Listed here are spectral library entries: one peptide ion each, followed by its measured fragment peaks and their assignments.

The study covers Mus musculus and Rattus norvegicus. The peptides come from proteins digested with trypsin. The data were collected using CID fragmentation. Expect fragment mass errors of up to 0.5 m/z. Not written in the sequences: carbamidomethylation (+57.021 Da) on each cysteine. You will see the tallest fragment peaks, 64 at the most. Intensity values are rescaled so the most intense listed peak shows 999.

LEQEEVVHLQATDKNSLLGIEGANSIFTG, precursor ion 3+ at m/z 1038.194
1492.83 -- 144 = b13 or y15
1469.46 -- 138
1468.76 -- 107 = b27++
1395.59 -- 999 = b26++
1390.06 -- 81
1387.26 -- 77
1386.58 -- 412 = b26-H2O++
1378.04 -- 93
1338.89 -- 285 = b25++
1330.09 -- 203
1295.88 -- 152
1295.26 -- 103 = b24++
1282.08 -- 81
1276.77 -- 235 = b11
1240.73 -- 87
1238.54 -- 287 = b23++
1224.50 -- 133
1223.14 -- 73
1216.88 -- 85
1215.26 -- 72
1211.31 -- 140
1205.84 -- 305 = b10
1204.88 -- 84
1203.09 -- 132
1178.69 -- 132 = y12
1174.41 -- 659 = b21++
1172.78 -- 103
1165.55 -- 84
1143.97 -- 87 = y22++
1127.70 -- 73
1109.86 -- 849 = b20++
1100.94 -- 112
1077.86 -- 78
1007.92 -- 102
1007.16 -- 147
1001.27 -- 78
998.39 -- 119
996.75 -- 89
992.01 -- 184
982.93 -- 89
979.77 -- 136
973.74 -- 179
970.75 -- 92
968.06 -- 272 = b17++
959.18 -- 126 = b17-H2O++
955.47 -- 84
952.86 -- 83
946.60 -- 109
936.02 -- 77
924.73 -- 175
921.29 -- 77
918.77 -- 185
915.33 -- 108
911.63 -- 143 = b16++
909.81 -- 74
902.51 -- 80 = b16-H2O++
900.97 -- 122
896.55 -- 90
895.35 -- 332 = y9
893.08 -- 231
886.67 -- 242
867.70 -- 84
802.40 -- 100
583.60 -- 76
How sure: 0.99